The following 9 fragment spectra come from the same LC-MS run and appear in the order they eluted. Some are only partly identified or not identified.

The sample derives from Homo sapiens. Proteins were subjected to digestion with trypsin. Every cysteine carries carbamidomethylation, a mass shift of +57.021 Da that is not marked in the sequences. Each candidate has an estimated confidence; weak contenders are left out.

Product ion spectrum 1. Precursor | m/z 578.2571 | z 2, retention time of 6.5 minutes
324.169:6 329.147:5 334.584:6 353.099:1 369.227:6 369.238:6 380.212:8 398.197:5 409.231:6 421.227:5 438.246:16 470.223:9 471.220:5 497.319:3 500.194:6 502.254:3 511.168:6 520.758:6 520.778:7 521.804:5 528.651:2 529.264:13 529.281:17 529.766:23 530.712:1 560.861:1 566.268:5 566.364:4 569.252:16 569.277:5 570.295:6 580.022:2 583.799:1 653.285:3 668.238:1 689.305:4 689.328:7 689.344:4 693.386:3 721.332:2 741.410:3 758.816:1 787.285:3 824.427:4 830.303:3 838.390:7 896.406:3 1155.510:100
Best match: ESTSSKS(ph)PPR [85%]; or something else [15%]
Modifications: phosphorylation on S7
Taxon: Homo sapiens
Annotation: 369.227: y3, 421.227: y8-H3PO4^2, 438.246: y4-H3PO4, 470.223: y8^2, 529.264: p-H3PO4^2, 569.252: p-H2O^2, 689.305: b7-H3PO4, 787.285: b7, 838.390: y7, 1155.510: p

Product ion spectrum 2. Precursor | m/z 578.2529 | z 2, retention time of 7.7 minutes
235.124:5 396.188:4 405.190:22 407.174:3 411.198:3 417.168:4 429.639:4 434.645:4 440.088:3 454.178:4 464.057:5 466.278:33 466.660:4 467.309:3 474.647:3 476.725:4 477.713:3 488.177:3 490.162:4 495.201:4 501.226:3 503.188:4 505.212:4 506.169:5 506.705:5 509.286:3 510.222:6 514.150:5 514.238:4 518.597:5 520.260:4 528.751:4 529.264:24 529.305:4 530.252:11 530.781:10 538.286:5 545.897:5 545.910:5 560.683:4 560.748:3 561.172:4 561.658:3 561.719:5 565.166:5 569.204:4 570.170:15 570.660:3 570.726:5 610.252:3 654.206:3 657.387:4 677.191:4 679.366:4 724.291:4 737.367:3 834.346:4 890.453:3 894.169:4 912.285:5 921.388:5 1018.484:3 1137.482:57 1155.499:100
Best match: HPSGGSS(ph)PPPR [60%]; or HPSGGS(ph)SPPPR [25%]; or something else [15%]
The doubt is over which residue is modified.
Taxon: Homo sapiens
Annotation (top candidate): 466.278: y4, 505.212: b6-H2O, 529.264: p-H3PO4^2, 834.346: y8, 921.388: y9, 1155.499: p

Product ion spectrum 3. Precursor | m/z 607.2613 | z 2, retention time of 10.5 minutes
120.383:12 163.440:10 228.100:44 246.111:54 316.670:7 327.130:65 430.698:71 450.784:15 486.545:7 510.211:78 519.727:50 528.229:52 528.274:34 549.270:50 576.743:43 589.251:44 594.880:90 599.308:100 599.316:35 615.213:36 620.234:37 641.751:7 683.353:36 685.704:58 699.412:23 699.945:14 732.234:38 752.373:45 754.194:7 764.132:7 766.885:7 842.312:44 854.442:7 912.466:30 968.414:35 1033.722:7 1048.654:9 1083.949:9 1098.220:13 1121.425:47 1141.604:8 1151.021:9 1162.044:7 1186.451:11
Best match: ASSTST(ph)PEPTR [45%]; or ASST(ph)STPEPTR [30%]; or ASSTS(ph)TPEPTR [15%]
The doubt is over which residue is modified.
Taxon: Homo sapiens
Annotation (top candidate): 228.100: b3-H2O, 246.111: b3, 528.229: y9^2, 599.316: y5, 615.213: b6, 968.414: y8

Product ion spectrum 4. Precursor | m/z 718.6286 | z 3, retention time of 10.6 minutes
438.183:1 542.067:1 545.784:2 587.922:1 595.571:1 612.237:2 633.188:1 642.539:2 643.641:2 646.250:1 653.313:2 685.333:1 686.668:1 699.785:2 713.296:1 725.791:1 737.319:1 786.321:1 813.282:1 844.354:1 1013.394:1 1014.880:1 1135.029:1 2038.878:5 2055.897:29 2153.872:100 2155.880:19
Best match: KS(ph)SSISEEKGDS(ph)DDEKPR [20%]; or KSS(ph)SISEEKGDS(ph)DDEKPR [15%]; or KSSS(ph)ISEEKGDS(ph)DDEKPR [10%]; or KS(ph)SSIS(ph)EEKGDSDDEKPR [5%]; or something else [50%]
The doubt is over which residue is modified.
Annotation (top candidate): 737.319: y13-H3PO4^2, 786.321: y13^2, 813.282: b14^2, 1013.394: y17^2, 2153.872: p

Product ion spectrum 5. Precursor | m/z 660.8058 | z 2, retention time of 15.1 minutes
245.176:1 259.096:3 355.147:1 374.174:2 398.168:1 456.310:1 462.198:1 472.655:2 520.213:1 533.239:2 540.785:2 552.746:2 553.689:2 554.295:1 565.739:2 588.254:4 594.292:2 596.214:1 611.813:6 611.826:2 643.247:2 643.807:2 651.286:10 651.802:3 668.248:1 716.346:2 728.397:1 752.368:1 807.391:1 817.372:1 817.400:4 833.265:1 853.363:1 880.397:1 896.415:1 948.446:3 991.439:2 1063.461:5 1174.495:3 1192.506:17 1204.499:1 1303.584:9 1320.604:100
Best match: KEDMTY(ph)AVRK [99%]
Modifications: phosphorylation on Y6
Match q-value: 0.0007
Taxon: Homo sapiens
Annotation: 588.254: y9-NH3^2, 611.813: p-H3PO4^2, 651.802: p-H2O^2, 716.346: y5, 817.400: y6, 948.446: y7, 1063.461: y8, 1174.495: b9, 1192.506: y9, 1320.604: p

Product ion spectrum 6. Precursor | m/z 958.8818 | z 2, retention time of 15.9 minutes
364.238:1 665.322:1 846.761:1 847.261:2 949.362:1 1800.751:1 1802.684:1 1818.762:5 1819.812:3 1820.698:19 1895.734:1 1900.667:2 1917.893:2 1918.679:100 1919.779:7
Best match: STSHTSDFNPNSGS(ph)DQR [15%]; or STSHTSDFNPNS(ph)GSDQR [15%]; or S(ph)TSHTSDFNPNSGSDQR [5%]; or STSHTS(ph)DFNPNSGSDQR [5%]; or something else [60%]
The doubt is over which residue is modified.
Annotation (top candidate): nothing assigned

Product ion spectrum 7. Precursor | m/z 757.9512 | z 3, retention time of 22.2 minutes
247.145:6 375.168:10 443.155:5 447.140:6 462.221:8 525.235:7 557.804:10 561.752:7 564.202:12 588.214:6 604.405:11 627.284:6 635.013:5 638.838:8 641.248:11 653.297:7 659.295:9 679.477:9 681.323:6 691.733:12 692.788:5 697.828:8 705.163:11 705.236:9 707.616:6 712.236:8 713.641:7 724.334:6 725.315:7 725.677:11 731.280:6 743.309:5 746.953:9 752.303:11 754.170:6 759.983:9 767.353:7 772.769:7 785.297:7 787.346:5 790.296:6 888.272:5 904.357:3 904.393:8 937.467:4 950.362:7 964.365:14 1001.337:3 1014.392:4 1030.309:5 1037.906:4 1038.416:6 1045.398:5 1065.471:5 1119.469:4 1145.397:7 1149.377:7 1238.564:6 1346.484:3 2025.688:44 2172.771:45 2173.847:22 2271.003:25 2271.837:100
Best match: VFDDES(ph)DEKEDEEYADEK [90%]
Modifications: phosphorylation on S6
Taxon: Homo sapiens
Annotation: 247.145: b2, 462.221: y4, 564.202: b9-H2O^2, 692.788: y11^2, 790.296: b7-H3PO4, 888.272: b7, 964.365: y16-H3PO4^2, 1014.392: b17-H3PO4^2, 1037.906: y17-H3PO4^2, 1038.416: y17-H3PO4^2 M+1, 1145.397: b9, 2025.688: y16, 2172.771: y17, 2271.837: p

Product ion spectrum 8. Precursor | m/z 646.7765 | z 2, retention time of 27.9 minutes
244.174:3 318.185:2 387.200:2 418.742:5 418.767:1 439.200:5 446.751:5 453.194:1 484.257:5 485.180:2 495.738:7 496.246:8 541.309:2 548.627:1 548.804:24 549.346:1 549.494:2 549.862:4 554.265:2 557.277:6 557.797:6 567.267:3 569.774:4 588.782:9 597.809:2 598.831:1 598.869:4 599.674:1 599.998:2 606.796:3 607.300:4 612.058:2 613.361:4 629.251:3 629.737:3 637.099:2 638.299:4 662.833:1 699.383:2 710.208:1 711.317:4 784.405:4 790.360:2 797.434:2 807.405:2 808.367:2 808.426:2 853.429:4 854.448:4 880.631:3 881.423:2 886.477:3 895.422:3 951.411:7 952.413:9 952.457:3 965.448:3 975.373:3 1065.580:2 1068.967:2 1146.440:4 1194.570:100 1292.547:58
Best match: GFLS(ph)PGSRS(ph)PK [90%]
Modifications: phosphorylation on S4 and phosphorylation on S9
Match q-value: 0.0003
Taxon: Homo sapiens
Annotation: 318.185: b3, 387.200: b4-H3PO4, 439.200: y8-H3PO4^2, 484.257: b5-H3PO4, 485.180: b4, 495.738: y9-H3PO4^2, 567.267: y4, 711.317: y6, 784.405: b8-H3PO4, 790.360: y7-H2O, 808.367: y7, 951.411: b9-H3PO4, 975.373: y8, 1146.440: b10, 1292.547: p

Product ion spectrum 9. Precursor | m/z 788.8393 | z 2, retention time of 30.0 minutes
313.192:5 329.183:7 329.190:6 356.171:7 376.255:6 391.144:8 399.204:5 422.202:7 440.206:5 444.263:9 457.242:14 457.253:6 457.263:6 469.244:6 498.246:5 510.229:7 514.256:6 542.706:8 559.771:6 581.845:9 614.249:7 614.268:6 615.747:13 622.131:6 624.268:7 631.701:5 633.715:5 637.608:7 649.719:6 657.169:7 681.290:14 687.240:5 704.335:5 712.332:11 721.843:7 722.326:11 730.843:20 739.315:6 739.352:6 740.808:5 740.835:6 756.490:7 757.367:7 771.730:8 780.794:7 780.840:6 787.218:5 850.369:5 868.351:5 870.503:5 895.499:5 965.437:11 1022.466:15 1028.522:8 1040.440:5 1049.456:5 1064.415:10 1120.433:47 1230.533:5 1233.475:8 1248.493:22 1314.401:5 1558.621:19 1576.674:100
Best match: SQLQGPS(ph)SSEYWK [55%]; or SQLQGPSS(ph)SEYWK [30%]; or something else [15%]
The doubt is over which residue is modified.
Taxon: Homo sapiens
Annotation (top candidate): 329.183: b3, 440.206: b4-NH3, 457.242: b4, 514.256: b5, 615.747: y10-H2O^2, 681.290: y11^2, 712.332: y5, 965.437: y8-H3PO4, 1022.466: y9-H3PO4, 1120.433: y9, 1248.493: y10, 1576.674: p